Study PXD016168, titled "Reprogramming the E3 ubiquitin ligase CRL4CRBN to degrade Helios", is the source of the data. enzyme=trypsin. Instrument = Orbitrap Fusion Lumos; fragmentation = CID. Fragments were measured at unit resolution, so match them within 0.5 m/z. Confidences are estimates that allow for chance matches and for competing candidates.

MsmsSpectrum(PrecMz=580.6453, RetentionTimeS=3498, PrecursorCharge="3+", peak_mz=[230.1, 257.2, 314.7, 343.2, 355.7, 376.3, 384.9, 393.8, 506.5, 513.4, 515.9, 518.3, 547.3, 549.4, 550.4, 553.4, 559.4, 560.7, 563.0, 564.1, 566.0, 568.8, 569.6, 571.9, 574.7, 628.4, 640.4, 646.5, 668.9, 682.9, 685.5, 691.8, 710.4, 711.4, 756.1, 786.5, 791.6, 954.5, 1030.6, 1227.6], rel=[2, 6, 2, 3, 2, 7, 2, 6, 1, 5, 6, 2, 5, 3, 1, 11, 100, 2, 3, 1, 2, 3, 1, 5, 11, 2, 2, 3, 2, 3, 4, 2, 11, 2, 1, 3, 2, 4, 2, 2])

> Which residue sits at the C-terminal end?
Lysine (K)

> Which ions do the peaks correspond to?
y4++ at 343.2 | y1 at 376.3 | y5++ at 393.8 | y2 at 513.4 | y7++ at 515.9 | b3 at 547.3 | precursor-H2O+++ at 574.7 | y3 at 628.4 | b10++ at 682.9 | y4 at 685.5 | b4 at 710.4 | b4 isotope at 711.4 | y5 at 786.5 | b6 at 954.5 | y7 at 1030.6 | b9 at 1227.6

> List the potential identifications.
* [TMT6plex]-AM[Oxidation]VYPFTGDHK[TMT6plex] | 0.99

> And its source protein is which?
ATP-citrate synthase (ACLY, P53396), residues 528 to 538.